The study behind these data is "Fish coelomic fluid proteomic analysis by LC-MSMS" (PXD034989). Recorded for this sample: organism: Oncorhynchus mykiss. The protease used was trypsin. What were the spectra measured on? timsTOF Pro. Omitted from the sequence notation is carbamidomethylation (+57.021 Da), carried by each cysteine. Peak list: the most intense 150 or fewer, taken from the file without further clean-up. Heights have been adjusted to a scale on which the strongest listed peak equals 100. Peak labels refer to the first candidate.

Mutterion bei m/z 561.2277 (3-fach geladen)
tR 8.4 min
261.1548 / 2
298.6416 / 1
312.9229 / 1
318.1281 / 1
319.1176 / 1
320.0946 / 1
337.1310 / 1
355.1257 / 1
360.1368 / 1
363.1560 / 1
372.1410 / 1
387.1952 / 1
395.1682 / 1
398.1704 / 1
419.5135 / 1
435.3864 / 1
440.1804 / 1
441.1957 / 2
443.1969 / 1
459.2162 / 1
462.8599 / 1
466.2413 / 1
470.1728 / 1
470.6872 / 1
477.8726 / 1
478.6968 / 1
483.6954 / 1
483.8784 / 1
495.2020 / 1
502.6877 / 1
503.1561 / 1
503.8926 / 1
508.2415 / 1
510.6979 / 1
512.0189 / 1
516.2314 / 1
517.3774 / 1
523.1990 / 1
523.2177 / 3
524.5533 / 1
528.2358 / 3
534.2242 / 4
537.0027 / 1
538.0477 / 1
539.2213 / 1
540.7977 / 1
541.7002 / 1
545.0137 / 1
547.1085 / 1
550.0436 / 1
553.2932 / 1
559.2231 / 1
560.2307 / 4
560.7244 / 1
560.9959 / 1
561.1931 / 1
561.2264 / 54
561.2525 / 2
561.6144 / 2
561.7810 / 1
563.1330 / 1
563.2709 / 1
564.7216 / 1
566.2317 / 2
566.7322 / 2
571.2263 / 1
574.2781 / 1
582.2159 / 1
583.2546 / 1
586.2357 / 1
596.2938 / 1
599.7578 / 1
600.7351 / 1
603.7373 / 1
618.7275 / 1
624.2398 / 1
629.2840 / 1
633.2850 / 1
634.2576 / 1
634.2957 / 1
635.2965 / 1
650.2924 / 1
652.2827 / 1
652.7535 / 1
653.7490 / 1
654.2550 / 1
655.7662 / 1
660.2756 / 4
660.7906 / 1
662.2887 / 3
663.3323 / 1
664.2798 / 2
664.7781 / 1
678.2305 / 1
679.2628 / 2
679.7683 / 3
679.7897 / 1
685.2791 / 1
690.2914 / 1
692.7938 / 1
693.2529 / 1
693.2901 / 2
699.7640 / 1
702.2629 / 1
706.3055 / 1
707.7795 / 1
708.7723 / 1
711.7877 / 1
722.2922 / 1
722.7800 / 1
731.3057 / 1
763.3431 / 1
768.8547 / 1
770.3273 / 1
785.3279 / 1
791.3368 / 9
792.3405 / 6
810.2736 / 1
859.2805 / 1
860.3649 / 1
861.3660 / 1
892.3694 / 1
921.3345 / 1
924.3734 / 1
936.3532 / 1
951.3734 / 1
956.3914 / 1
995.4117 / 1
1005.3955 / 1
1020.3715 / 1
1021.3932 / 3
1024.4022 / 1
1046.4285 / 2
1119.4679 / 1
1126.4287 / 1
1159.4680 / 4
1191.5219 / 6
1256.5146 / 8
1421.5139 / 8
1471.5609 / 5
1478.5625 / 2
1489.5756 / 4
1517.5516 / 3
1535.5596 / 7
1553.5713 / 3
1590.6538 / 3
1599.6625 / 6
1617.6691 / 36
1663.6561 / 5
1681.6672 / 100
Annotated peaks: 261.1548 y3; 355.1257 b4; 395.1682 internal EGAH; 459.2162 y5-CH4SO; 478.6968 y9-CH4SO++; 510.6979 y9++; 523.2177 y5; 561.2264 prec+++; 571.2263 b11-H2O++; 634.2957 a7; 635.2965 a7 isotope; 653.7490 b12++; 655.7662 y12-NH3++; 660.2756 y6; 660.7906 y13-CH4SO++; 662.2887 b7; 664.2798 y12++; 664.7781 y12++ isotope; 692.7938 y13++; 702.2629 b13-H2O++; 731.3057 y7; 791.3368 b8; 792.3405 b8 isotope; 951.3734 b9; 956.3914 y9-CH4SO; 1020.3715 y9; 1119.4679 y10; 1159.4680 b11; 1256.5146 y11; 1421.5139 b13; 1471.5609 b15-CH4SO; 1478.5625 b14; 1517.5516 b15-H2O; 1535.5596 b15; 1681.6672 prec
Candidates, best first:
1. [Gln->pyro-Glu]-QGEGAHVECAHM[Oxidation]DGGK (very strong)
Chemical formula: C66H100N22O26S2
Explained intensity: 60%
Backbone bonds with an ion: 13 of 15
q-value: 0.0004